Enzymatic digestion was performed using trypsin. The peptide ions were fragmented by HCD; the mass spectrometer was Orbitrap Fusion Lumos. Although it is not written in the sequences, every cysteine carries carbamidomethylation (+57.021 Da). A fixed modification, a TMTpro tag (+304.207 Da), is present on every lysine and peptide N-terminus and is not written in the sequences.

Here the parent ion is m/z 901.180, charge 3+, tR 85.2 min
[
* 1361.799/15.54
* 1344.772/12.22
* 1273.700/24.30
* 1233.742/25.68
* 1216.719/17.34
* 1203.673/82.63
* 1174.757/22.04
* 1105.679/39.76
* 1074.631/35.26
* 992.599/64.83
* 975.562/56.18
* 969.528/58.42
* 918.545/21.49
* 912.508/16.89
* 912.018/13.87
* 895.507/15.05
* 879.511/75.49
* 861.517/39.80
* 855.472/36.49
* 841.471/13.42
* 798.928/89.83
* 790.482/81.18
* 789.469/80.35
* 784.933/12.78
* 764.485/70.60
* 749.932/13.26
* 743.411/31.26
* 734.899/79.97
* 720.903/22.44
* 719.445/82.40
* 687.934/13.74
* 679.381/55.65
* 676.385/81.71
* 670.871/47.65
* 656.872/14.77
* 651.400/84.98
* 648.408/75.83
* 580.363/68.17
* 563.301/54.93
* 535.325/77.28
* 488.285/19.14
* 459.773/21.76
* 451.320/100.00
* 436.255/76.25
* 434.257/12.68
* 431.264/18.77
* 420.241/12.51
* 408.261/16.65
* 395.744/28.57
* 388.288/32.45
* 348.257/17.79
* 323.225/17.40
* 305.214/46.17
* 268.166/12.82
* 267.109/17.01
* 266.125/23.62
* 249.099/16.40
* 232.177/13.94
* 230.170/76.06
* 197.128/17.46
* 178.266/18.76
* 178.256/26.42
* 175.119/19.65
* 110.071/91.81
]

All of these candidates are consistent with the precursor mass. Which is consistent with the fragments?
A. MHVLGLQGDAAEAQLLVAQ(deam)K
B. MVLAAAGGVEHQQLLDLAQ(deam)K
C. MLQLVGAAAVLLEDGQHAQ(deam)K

Candidate B, MVLAAAGGVEHQQLLDLAQ(deam)K.

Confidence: 99%
Explained peaks:
451.320: y1
580.363: y2
651.400: y3
764.485: y4
879.511: y5
992.599: y6
1105.679: y7
1233.742: y8
1361.799: y9
749.932: y10++
436.255: b1
535.325: b2
648.408: b3
719.445: b4
790.482: b5
861.517: b6
918.545: b7
975.562: b8
1074.631: b9
1203.673: b10
670.871: b11++
734.899: b12++
798.928: b13++
855.472: b14++
912.018: b15++
969.528: b16++
488.285: y6-NH3++
1216.719: y8-NH3
1344.772: y9-NH3
408.261: a1
895.507: p-NH3+++
249.099: internal-EH-H2O
266.125: internal-HQ
267.109: internal-EH
110.071: H immonium
305.214: cleaved tag